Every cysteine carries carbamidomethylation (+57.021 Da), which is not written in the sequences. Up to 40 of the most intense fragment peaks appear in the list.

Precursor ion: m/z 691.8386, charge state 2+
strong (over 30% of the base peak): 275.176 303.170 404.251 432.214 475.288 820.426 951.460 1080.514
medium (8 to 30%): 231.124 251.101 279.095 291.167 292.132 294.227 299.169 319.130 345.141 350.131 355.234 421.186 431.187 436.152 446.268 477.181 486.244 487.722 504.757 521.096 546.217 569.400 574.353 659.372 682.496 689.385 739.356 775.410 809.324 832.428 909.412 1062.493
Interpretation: (+26.02)-IYEMMDVALSGK
Est. probability: 85%
Could also be: none in contention
Calculated monoisotopic mass: 1381.6622 Da
Matched intensity: 65%
Bonds covered: 8 of 11
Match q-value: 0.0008
Precursor neutral mass: 1381.663 Da
Order taken from the database: I1-Y2, S10-K12
Peak assignments: a2 275.176, y3 291.167, b2 303.170, y4 404.251, b3 432.214, y5 475.288, y6 574.353, y7 689.385, b6 809.324, y8 820.426, y9 951.460, y10-H2O 1062.493, y10 1080.514

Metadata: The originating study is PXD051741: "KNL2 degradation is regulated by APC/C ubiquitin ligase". The origin of the sample is Arabidopsis thaliana. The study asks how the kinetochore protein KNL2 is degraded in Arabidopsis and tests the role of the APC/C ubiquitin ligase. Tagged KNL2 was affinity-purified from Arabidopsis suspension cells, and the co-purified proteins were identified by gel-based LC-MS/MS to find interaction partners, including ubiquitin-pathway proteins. Sample conditions: extract: IgG bead affinity purification, in-gel tryptic digest. The sample was digested using trypsin. Mass spectrometer: maXis.